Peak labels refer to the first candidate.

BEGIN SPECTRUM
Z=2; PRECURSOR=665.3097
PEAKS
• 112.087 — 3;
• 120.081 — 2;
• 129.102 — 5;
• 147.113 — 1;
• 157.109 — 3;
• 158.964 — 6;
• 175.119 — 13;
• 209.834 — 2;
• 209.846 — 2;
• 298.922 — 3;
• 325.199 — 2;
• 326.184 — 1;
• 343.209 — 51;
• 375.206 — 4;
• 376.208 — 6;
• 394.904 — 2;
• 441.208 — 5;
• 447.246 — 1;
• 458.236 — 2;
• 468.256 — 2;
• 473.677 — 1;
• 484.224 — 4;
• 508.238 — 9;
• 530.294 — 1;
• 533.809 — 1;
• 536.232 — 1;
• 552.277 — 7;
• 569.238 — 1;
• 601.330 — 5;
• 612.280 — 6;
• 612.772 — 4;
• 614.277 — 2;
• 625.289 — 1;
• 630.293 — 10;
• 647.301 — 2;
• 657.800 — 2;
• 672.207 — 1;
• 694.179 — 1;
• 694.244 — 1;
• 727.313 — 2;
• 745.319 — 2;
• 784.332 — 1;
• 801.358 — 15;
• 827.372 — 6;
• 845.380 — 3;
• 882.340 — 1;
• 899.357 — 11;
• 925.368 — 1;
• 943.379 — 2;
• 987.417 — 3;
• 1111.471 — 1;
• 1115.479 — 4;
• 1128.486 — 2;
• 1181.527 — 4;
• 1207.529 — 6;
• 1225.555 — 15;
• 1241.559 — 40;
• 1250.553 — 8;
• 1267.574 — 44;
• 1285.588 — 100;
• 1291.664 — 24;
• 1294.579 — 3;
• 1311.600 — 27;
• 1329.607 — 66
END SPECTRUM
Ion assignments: none made
Leading candidate: unidentified
Measured neutral mass: 1328.605 Da

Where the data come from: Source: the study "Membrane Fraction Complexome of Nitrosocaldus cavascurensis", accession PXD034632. Taxon: Candidatus Nitrosocaldus cavascurensis. Conditions of this sample: material: cell membrane fraction; medium: freshwater medium with 1 mM ammonium chloride and 1 mM pyruvate; setting: bioreactor batch culture at 68 °C, pH 7.0; extract: n-dodecyl-beta-D-maltoside solubilized membrane proteins, blue-native PAGE gel bands. Cleavage enzyme: trypsin. Instrument = Q Exactive HF. Fragments with a clear isotope pattern were recalculated as singly charged ions.